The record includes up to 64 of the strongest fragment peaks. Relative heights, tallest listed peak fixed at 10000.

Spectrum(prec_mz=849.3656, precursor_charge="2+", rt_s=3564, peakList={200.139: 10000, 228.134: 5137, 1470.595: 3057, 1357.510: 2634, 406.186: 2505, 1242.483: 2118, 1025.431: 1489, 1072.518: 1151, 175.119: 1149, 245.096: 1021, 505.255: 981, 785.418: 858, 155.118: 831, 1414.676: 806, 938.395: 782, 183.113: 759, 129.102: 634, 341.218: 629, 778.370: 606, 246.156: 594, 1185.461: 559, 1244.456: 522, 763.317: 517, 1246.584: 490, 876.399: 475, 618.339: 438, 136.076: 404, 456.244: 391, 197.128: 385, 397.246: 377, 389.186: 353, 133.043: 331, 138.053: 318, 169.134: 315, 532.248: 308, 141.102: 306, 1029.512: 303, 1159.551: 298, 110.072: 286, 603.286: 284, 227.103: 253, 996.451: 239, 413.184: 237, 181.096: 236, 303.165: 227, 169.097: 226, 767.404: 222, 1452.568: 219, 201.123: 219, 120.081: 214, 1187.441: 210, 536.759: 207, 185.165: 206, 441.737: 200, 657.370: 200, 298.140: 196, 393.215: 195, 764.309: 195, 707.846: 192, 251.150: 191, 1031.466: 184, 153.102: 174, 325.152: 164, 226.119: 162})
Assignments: {"y1": 175.119, "y2": 246.156, "y3": 406.186, "y4": 505.255, "y5": 618.339, "y6": 778.370, "y7": 938.395, "y8": 1025.431, "y9": 1185.461, "y10": 1242.483, "y11": 1357.510, "y12": 1470.595, "b2": 228.134, "b3": 341.218, "b4": 456.244, "b12": 1452.568, "a2": 200.139, "imm(C(cam))": 133.043}
Candidate: [Carbamidomethyl]-AVLDGC[Carbamidomethyl]SC[Carbamidomethyl]C[Carbamidomethyl]LVC[Carbamidomethyl]AR (moderate)
Observed mass: 1696.717 Da

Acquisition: Organism: Homo sapiens. Protein digestion was performed with trypsin. Setup: Q Exactive, HCD.